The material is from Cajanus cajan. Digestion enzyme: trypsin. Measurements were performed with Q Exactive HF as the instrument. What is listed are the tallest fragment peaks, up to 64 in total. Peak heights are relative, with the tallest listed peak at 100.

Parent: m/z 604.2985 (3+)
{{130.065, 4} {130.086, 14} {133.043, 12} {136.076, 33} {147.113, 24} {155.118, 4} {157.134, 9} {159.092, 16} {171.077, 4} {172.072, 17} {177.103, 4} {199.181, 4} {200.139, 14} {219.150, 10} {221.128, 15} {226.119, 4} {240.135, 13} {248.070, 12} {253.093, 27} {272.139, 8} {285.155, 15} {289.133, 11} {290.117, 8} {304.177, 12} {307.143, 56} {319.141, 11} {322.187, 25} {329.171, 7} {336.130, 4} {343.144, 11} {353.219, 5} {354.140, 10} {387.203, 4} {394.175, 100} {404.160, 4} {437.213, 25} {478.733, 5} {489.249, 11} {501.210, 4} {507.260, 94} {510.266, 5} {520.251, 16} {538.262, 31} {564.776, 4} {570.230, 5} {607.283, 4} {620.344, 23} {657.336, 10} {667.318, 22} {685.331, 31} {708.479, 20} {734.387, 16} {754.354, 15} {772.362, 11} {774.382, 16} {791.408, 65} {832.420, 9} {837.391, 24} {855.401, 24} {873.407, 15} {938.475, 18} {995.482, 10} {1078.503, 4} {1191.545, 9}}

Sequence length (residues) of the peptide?
Length: 16 residues.

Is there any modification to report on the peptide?
Yes, namely carbamidomethylation on C15.

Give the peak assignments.
147.11 (y1+ +K), 307.14 (y2+ +C(cam)), 394.18 (y3+ +S), 507.26 (y4+ +L), 620.34 (y5+ +I), 734.39 (y6+ +N), 791.41 (y7+ +G), 938.48 (y8+ +F), 322.19 (b3+ +ALH), 437.21 (b4+ +D), 538.26 (b5+ +T), 685.33 (b6+ +F), 772.36 (b7+ +S), 873.41 (b8+ +T), 1191.55 (b11+ +FGN), 130.09 (y1-NH3+), 289.13 (y2-H2O+), 290.12 (y2-NH3+), 489.25 (y4-H2O+), 774.38 (y7-NH3+), 387.20 (y7-H2O++), 304.18 (b3-H2O+), 520.25 (b5-H2O+), 667.32 (b6-H2O+), 754.35 (b7-H2O+), 855.40 (b8-H2O+), 157.13 (a2+), 510.27 (a5+), 657.34 (a6+), 172.07 (int(GN)), 248.07 (int(SC(cam))), 253.09 (int(HD)), 285.16 (int(GNI)), 319.14 (int(FGN)), 336.13 (int(HDT-H2O)), 354.14 (int(HDT)), 501.21 (int(HDTF)), 133.04 (imm C(cam))

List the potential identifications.
* ALHDTFSTFGNILSC(cam)K, probability 99%

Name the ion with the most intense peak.
You are looking at y3+ at m/z 394.175, which corresponds to the last 3 residues (SCK), charge 1+.

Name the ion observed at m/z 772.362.
Assignment for m/z 772.362: b7+, i.e. the first 7 residues (ALHDTFS), charge 1+.

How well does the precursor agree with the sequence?
Computed m/z 604.2979, giving +0.9 ppm error.

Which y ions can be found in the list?
y1, y2, y3, y4, y5, y6, y7 and y8.